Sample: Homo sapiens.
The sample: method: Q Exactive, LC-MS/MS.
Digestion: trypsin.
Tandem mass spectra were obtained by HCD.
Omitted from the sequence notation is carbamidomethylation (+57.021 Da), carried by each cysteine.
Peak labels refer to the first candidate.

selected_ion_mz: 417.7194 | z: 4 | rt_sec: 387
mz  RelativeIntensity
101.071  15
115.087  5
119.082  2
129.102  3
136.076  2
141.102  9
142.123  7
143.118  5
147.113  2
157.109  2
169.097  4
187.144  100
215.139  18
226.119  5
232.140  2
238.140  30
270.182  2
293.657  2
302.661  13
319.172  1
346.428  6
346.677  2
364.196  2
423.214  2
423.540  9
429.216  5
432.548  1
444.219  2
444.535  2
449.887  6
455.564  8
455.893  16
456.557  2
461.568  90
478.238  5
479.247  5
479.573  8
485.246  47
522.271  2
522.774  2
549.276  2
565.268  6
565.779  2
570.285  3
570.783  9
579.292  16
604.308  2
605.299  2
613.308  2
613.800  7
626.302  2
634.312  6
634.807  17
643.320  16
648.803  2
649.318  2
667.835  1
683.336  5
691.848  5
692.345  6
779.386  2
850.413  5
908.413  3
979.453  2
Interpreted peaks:
232.140 y2 +GR
238.140 y4 2+ +SR
302.661 y5 2+ +E
522.271 y9 2+
579.292 y10 2+ +N
643.320 y11 2+ +Q
429.216 y11 3+
691.848 y12 2+ +P
461.568 y12 3+
346.428 y12 4+
485.246 y13 3+ +A
215.139 b2 +TI
157.109 y1-H2O
293.657 y5-H2O 2+
478.238 y8-NH3 2+
570.285 y10-H2O 2+
570.783 y10-NH3 2+
634.312 y11-H2O 2+
634.807 y11-NH3 2+
683.336 y12-NH3 2+
187.144 a2
141.102 internal AP-CO
169.097 internal AP
226.119 internal PQ
101.071 imm(Q)
346.677 y12 4+ isotope
522.774 y9 2+ isotope
692.345 y12 2+ isotope
Candidate peptides:
1. TIAPQNAPRDESRGR (confident, 99%)
Modified residues: none
Formula: C67H114N26O24
Mass error: -0.9 ppm
Share of listed intensity explained: 77%
Source protein: Bcl-2-associated transcription factor 1 (BCLAF1, Q9NYF8)
Protein's organism: Homo sapiens
Neutral mass: 1666.848 Da